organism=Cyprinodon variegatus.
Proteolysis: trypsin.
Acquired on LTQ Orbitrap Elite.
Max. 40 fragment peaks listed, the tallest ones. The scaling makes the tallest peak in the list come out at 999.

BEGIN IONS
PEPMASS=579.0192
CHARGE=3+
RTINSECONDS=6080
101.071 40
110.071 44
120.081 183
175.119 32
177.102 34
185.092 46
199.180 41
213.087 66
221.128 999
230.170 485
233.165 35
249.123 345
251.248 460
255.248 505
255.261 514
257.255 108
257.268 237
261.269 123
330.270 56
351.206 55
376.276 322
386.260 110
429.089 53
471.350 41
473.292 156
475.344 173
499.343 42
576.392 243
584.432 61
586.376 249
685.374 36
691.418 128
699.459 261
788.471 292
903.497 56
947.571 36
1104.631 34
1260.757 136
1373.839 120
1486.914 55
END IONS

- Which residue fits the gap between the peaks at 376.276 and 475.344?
  Difference 99.068, in line with valine (V) (residue mass 99.068).

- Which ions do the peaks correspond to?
  120.08  Imm-F
185.09  int(DP-CO)
213.09  int(DP)
221.13  a2
230.17  whole tag
249.12  b2
376.28  y1
471.35  int(LK[TMT6plex])
473.29  int(K[TMT6plex]D)
475.34  y2
576.39  y3
584.43  int(LLK[TMT6plex])
586.38  int(LK[TMT6plex]D)
685.37  int(K[TMT6plex]DPD)
691.42  y4
699.46  int(LLK[TMT6plex]D)
788.47  y5
903.50  y6
947.57  b6
1260.76  y7
1373.84  y8
1486.91  y9

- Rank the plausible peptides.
  TFLLK[TMT6plex]DPDTVK[TMT6plex]
Probability correct: 0.99